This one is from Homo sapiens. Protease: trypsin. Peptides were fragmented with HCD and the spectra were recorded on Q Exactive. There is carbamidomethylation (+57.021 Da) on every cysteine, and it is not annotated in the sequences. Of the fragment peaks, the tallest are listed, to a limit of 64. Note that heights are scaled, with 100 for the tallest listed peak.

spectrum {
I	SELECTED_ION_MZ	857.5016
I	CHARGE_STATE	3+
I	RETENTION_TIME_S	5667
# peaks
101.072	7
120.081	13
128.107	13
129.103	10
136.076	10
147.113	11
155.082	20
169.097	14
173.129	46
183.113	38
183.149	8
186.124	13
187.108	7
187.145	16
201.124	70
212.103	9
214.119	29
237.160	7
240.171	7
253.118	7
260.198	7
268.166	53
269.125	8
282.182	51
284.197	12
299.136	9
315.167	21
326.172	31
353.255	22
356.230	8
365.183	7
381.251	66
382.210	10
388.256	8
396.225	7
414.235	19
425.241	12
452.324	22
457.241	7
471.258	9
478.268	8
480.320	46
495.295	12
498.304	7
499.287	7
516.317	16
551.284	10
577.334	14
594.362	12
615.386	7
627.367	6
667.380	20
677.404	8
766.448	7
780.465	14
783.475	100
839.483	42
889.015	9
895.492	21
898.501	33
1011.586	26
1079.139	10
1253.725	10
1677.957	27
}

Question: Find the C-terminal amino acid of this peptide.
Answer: Residue: lysine (K).

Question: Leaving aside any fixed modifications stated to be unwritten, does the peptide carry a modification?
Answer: Yes, list a diglycine remnant of ubiquitin on K14.

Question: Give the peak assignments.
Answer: 147.11 = y1, 260.20 = y2, 388.26 = y3, 516.32 = y4, 615.39 = y5, 783.48 = y7, 898.50 = y8, 1011.59 = y9, 1253.73 = y10, 627.37 = y10 2+, 1677.96 = y14, 839.48 = y14 2+, 889.02 = y15 2+, 1079.14 = y19 2+, 201.12 = b2, 414.24 = b4, 780.47 = b14 2+, 129.10 = y1-H2O, 498.30 = y4-H2O, 499.29 = y4-NH3, 766.45 = y7-NH3, 183.11 = b2-H2O, 282.18 = b3-H2O, 396.23 = b4-H2O, 551.28 = b6-NH3, 173.13 = a2, 155.08 = internal PG, 169.10 = internal PA, 186.12 = internal VN-CO, 212.10 = internal NP, 214.12 = internal VN, 268.17 = internal PGL, 269.13 = internal NPG, 284.20 = internal GLL, 315.17 = internal TVN, 326.17 = internal PLD, 356.23 = internal K[GG]L, 381.25 = internal PGLL, 382.21 = internal NPGL, 425.24 = internal VPLD, 457.24 = internal DVK[GG], 471.26 = internal K[GG]LD, 480.32 = internal PGLLV, 667.38 = internal PLDVK[GG], 101.07 = immonium Q

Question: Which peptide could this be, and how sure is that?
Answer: VTVNPGLLVPLDVK[GG]LDPAVQQLK, probability 0.99

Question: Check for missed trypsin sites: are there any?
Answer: None.